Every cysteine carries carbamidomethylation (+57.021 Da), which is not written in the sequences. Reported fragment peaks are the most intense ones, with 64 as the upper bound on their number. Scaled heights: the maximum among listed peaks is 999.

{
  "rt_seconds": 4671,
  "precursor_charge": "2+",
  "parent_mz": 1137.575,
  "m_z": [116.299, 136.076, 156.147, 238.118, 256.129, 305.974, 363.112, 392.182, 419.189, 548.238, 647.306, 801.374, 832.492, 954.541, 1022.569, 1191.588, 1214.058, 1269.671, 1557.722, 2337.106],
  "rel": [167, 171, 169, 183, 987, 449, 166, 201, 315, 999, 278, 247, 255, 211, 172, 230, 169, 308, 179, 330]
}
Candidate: [+42.0106]-VNYEVATWDSIATALSLNHK
Match confidence: possible, 40%
Neutral mass: 2273.135 Da
Interpreted peaks:
136.076: immonium Y
238.118: b2-H2O
256.129: b2
392.182: int YEV
419.189: b3
548.238: b4
647.306: b5
801.374: b7-H2O
954.541: y9
1269.671: y12

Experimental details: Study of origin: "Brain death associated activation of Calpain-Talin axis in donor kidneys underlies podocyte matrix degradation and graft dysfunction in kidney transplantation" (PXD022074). Derived from Homo sapiens. Proteins were cut into peptides with trypsin. The spectra were recorded on Q Exactive HF.